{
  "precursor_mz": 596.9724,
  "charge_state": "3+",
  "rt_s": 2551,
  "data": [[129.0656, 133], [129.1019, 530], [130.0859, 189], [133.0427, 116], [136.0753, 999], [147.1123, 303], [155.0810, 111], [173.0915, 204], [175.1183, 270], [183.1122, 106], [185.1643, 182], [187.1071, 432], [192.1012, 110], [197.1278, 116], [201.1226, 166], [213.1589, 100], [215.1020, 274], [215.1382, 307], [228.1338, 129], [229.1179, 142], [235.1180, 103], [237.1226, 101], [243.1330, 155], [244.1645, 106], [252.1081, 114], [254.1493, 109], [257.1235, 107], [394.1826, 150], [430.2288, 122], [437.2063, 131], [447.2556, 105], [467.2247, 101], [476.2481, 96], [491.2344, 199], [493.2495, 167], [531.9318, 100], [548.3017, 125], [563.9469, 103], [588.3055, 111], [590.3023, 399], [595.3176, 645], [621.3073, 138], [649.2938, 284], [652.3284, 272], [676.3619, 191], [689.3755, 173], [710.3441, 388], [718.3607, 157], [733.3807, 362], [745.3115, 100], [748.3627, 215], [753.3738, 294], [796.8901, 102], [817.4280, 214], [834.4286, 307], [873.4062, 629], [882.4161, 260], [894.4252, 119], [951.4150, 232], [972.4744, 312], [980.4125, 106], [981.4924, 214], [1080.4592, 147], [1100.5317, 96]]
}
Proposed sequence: VPHNAAVQVYDYREK [0.99]
Calculated mass: 1787.8955 Da
Precursor error: -0.1 ppm
Explained intensity: 43%
Bond coverage: 9 of 14
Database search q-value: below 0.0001
Taxon: Sparus aurata
Stretches of unproven order: H3-A6, Y12-E14
Interpreted peaks:
| m/z | ion |
|---|---|
| 129.1019 | y1-H2O |
| 130.0859 | y1-NH3 |
| 136.0753 | Imm-Y |
| 147.1123 | y1 |
| 197.1278 | b2 |
| 257.1235 | internal NAA |
| 394.1826 | internal HNAA |
| 437.2063 | y6²⁺ |
| 491.2344 | internal PHNAA |
| 563.9469 | y14³⁺ |
| 590.3023 | b6 |
| 595.3176 | y4 |
| 689.3755 | b7 |
| 710.3441 | y5 |
| 796.8901 | y13²⁺ |
| 817.4280 | b8 |
| 873.4062 | y6 |
| 972.4744 | y7 |
| 1100.5317 | y8 |

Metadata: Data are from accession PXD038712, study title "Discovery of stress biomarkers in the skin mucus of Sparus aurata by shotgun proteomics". The sample under study is from Sparus aurata. Experimental condition: material: skin mucus; treatment: hypoxia. The enzyme used for digestion was trypsin. Acquisition was done on Q Exactive.